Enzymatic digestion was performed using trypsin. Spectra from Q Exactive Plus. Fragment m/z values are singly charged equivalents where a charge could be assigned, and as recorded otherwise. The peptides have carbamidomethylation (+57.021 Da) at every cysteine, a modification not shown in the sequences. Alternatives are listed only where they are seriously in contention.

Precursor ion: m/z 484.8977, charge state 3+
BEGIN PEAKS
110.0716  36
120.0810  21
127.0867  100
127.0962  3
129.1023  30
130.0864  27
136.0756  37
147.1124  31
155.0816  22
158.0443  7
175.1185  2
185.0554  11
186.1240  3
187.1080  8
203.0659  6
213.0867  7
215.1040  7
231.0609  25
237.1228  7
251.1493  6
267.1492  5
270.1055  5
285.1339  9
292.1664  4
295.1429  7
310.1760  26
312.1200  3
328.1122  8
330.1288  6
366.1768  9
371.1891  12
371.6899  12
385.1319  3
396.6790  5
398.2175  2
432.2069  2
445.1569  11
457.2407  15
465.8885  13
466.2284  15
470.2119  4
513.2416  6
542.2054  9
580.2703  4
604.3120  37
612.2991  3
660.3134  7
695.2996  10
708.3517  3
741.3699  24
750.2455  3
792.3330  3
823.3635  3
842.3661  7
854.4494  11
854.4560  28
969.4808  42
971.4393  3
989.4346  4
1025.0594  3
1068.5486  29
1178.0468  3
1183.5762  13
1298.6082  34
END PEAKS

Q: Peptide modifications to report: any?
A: Yes: deamidation on N3.

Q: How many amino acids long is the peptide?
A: 12 residues in total.

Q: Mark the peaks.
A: {"y1 +K": 147.1124, "y2 +Y": 310.1760, "y3 +F": 457.2407, "y4 +F": 604.3120, "y5 +H": 741.3699, "y5²⁺": 371.1891, "y6 +L": 854.4560, "y7 +D": 969.4808, "y8 +V": 1068.5486, "y9 +D": 1183.5762, "y10 +N[+0.9840]": 1298.6082, "y11³⁺ +P": 465.8885, "b2 +GP": 155.0816, "b3 +N[+0.9840]": 270.1055, "b4 +D": 385.1319, "y1-H2O": 129.1023, "y1-NH3": 130.0864, "y2-H2O": 292.1664, "a2": 127.0867, "internal DV-CO": 187.1080, "internal N[+0.9840]D-CO": 203.0659, "internal PN[+0.9840]": 213.0867, "internal DV": 215.1040, "internal N[+0.9840]D": 231.0609, "internal LH": 251.1493, "internal FF-CO": 267.1492, "internal HF": 285.1339, "internal FF": 295.1429, "internal PN[+0.9840]D": 328.1122, "internal N[+0.9840]DV": 330.1288, "internal DLH": 366.1768, "internal LHF": 398.2175, "internal N[+0.9840]DVD": 445.1569, "internal DLHF": 513.2416, "internal PN[+0.9840]DVD": 542.2054, "imm H": 110.0716, "imm F": 120.0810, "imm Y": 136.0756}

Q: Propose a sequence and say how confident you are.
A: GPN[+0.9840]DVDLHFFYK
Estimated confidence: 99%